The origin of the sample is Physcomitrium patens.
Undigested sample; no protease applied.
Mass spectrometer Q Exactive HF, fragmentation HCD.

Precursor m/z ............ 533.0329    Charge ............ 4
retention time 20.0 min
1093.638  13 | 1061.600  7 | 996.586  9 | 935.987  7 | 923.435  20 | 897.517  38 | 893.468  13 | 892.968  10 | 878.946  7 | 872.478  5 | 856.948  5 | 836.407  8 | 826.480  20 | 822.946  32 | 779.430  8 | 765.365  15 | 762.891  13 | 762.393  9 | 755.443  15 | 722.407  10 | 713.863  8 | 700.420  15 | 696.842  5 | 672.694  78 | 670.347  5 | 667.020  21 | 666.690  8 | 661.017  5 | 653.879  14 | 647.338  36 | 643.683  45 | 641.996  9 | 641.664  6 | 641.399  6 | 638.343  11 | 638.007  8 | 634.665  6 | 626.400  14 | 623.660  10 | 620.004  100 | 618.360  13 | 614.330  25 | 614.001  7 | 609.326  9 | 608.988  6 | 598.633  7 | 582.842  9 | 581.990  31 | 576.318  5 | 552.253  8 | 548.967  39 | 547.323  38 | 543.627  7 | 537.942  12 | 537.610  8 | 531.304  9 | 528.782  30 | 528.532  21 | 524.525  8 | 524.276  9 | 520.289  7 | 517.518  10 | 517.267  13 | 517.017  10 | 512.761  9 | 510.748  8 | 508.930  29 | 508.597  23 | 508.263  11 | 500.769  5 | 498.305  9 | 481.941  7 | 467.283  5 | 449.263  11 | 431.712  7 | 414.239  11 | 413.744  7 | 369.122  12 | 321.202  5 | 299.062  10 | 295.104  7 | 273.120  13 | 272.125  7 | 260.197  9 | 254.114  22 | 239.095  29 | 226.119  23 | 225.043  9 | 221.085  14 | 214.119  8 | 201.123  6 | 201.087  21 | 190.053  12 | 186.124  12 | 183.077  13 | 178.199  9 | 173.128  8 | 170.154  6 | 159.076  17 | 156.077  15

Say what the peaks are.
159.076 = internal-SA, 183.077 = b2-18, 186.124 = internal-NV-28, 201.087 = b2, 214.119 = internal-NV, 254.114 = b3-18, 260.197 = y2, 272.125 = b3, 273.120 = internal-SAN, 413.744 = y7^2, 449.263 = y8^2, 481.941 = y14^3, 498.305 = y4, 528.532 = p-18^4, 528.782 = p-17^4, 547.323 = y10^2, 548.967 = y16^3, 581.990 = y17^3, 582.842 = y11^2, 618.360 = y12^2, 620.004 = y18^3, 626.400 = y5, 643.683 = y19^3, 653.879 = y13^2, 672.694 = y20^3, 722.407 = y14^2, 755.443 = y6, 779.430 = y15^2, 822.946 = y16^2, 826.480 = y7, 872.478 = y17^2, 897.517 = y8, 996.586 = y9, 1093.638 = y10

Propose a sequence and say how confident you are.
[+42.0106]-ASANVSNHAAAPVAAEKTHLK
Assignment confidence: almost certain
Other possibilities: nothing close

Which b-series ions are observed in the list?
b2 and b3.